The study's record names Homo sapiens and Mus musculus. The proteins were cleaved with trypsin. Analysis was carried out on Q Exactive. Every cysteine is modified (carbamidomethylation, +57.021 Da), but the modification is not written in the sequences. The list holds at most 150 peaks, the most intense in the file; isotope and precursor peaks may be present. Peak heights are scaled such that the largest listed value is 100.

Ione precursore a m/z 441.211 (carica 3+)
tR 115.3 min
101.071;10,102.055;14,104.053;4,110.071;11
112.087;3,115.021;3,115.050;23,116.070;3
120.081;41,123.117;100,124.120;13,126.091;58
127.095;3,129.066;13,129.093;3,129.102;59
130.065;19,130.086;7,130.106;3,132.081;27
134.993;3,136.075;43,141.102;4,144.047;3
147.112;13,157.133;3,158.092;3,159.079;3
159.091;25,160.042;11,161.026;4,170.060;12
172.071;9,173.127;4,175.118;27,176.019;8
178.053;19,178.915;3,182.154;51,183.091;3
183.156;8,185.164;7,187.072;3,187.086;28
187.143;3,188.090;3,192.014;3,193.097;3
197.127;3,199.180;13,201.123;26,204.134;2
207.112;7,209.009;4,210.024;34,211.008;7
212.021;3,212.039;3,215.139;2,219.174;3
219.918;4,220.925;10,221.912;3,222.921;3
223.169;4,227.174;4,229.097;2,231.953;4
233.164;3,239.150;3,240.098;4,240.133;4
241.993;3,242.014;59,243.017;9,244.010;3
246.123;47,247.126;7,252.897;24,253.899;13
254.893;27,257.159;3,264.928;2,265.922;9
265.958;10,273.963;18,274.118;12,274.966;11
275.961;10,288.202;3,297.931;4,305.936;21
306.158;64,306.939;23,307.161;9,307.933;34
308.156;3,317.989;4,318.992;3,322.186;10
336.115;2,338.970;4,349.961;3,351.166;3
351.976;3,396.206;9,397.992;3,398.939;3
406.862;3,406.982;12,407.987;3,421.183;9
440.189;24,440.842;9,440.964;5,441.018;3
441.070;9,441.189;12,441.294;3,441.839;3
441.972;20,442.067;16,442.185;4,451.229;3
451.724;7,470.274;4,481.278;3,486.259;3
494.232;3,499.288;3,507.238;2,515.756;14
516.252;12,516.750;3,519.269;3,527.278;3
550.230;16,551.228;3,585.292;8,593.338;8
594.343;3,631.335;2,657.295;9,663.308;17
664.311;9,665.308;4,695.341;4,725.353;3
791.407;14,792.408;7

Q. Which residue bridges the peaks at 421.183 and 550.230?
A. The gap is 129.047, which matches glutamate (E), residue mass 129.043.

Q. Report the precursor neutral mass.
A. Computed: 1320.611 Da. Method: (m/z − 1.00728) × 3.

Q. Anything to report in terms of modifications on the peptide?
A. None.

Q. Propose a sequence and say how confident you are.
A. SWEQKLEDMR (confidence 0.99)

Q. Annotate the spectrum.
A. y1 175.118, y2 306.158, y3 421.183, y4 550.230, y5 663.308, y6 791.407, y6^2 396.206, y7^3 307.161, b2 274.118, b7^2 451.229, y1-17 158.092, y7-17^2 451.724, y8-18^2 515.756, a2 246.123, internal EQKL 499.288, imm Q 101.071, imm E 102.055, imm M 104.053, imm R-17 112.087, imm W 159.091, a2 13C 247.126, y4 13C 551.228, y5 13C 664.311, y5 13C2 665.308, y6 13C 792.408